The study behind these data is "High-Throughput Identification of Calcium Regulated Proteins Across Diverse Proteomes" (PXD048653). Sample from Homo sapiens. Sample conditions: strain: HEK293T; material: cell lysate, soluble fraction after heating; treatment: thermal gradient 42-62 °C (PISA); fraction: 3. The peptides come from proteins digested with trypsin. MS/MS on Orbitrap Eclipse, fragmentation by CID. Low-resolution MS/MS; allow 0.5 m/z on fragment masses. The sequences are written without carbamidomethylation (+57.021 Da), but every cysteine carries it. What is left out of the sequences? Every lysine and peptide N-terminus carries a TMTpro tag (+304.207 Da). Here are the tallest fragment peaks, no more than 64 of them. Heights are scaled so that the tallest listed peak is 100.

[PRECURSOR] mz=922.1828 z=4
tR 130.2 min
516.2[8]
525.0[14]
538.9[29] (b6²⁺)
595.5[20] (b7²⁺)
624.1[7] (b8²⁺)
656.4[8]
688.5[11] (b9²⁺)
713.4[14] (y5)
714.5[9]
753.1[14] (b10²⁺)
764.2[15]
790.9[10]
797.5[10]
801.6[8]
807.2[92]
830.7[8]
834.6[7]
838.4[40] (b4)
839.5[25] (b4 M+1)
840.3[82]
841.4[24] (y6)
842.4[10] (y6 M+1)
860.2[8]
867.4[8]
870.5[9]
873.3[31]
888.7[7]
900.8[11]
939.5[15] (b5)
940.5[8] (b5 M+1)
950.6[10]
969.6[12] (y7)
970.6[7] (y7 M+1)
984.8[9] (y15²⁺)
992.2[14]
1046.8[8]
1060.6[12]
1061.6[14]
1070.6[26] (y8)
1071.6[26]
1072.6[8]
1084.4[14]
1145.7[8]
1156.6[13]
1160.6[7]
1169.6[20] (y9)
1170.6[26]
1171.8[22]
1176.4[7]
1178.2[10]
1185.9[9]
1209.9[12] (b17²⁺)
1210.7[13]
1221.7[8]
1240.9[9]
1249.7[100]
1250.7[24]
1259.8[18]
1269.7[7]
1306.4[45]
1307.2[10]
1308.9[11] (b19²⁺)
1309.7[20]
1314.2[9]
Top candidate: ECEDTHLGEEVDRNWNEVVTQQYLFDR 0.99
Formula: C152[13C]7H238N42[15N]2O55S
Theoretical neutral mass: 3684.7075 Da
Cleavages seen: 14 of 26
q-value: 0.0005
Source protein: Nardilysin (NRDC, O43847)
Protein positions: 1026-1052
Species: Homo sapiens
Order not shown by the fragments: E1-D4, V11-D12, R13-E17, Y23-R27